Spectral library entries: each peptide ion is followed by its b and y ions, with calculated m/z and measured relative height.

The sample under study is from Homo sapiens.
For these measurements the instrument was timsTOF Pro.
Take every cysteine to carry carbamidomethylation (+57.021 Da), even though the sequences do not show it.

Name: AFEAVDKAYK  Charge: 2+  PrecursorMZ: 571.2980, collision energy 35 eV
381.213  98 "y3",
419.193  98 "b4",
509.308  72 "y4",
624.335  100 "y5",
794.441  22 "y7",
923.483  48 "y8"

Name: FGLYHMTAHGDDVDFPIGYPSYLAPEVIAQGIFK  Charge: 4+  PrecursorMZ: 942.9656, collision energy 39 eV
551.319  100 "y10++",
592.345  14 "y5",
776.466  23 "y7",
780.333  48 "b14++",
816.953  30 "y15++",
853.867  87 "b15++",
958.935  65 "b17++",
987.446  22 "b18++",
1004.578  17 "y9",
1068.978  34 "b19++",
1101.630  23 "y10",
1161.020  72 "b21++",
1172.667  22 "y11",
1242.552  29 "b22++",
1285.751  17 "y12",
1299.094  4 "b23++",
1334.612  30 "b24++"

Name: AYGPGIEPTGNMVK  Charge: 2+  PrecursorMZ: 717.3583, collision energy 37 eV
548.286  74 "y5",
559.287  58 "b6",
649.334  74 "y6",
688.330  60 "b7",
746.387  100 "y7",
875.429  61 "y8",
1045.535  69 "y10",
1057.495  42 "b11",
1142.587  21 "y11",
1199.609  28 "y12"

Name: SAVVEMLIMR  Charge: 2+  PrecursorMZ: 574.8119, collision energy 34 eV
419.243  74 "y3",
486.256  19 "b5",
532.328  95 "y4",
663.368  61 "y5",
792.411  48 "y6",
891.479  94 "y7",
990.547  100 "y8"

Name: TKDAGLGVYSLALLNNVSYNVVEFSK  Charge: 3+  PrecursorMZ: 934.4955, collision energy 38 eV
230.150  100 "b2",
234.145  87 "y2",
345.177  80 "b3",
510.256  67 "y4",
536.769  58 "y9++",
586.303  82 "y10++",
588.817  69 "b12++",
609.324  28 "y5",
643.325  35 "y11++",
643.341  33 "b7",
645.359  96 "b13++",
701.901  47 "b14++",
742.409  64 "b8",
756.888  83 "y13++",
815.944  28 "b16++",
822.436  55 "y7",
865.478  69 "b17++",
985.499  43 "y8",
992.505  42 "b10",
1030.539  7 "y18++",
1072.531  63 "y9",
1105.589  54 "b11",
1171.599  52 "y10",
1176.626  21 "b12",
1289.710  42 "b13",
1399.685  20 "y12",
1630.880  7 "b16"

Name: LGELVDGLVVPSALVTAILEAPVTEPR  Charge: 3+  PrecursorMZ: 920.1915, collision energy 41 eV
272.172  34 "y2",
413.239  78 "b4",
648.862  100 "y12++",
698.383  76 "y6",
698.396  69 "y13++",
769.420  45 "y7",
797.440  31 "b8",
896.509  8 "b9",
995.577  24 "b10"

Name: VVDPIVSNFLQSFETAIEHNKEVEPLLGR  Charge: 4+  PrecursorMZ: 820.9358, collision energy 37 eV
314.171  50 "b3",
411.224  40 "b4",
458.309  40 "y4",
555.361  38 "y5",
623.376  42 "b6",
684.404  38 "y6",
710.408  55 "b7",
710.881  78 "y12++",
767.423  100 "y13++",
802.941  45 "y14++",
853.465  31 "y15++",
912.515  20 "y8",
917.987  44 "y16++",
971.520  32 "b9",
1035.037  38 "y18++",
1099.066  57 "y19++",
1155.608  33 "y20++",
1329.680  39 "y23++",
1379.214  35 "y24++"

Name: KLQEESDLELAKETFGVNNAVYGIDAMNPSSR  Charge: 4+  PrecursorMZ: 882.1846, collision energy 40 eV
415.698  90 "b7++",
446.236  7 "y4",
560.279  24 "y5",
605.780  51 "y11++",
628.330  32 "b5",
691.319  52 "y6",
762.356  45 "y7",
877.383  60 "y8",
881.449  100 "b15++",
956.455  23 "y18++",
959.494  64 "b17++",
990.467  35 "y9",
1016.515  45 "b18++",
1047.489  44 "y10",
1072.516  36 "b9",
1109.055  92 "b20++",
1158.589  83 "b21++",
1185.600  34 "b10",
1210.552  76 "y11",
1240.121  57 "b22++"

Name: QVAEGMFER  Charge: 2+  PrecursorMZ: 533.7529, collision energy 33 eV
428.214  49 "b4",
451.230  18 "y3",
582.270  25 "y4",
639.292  93 "y5",
768.334  27 "y6",
839.372  100 "y7",
892.387  11 "b8",
938.440  31 "y8"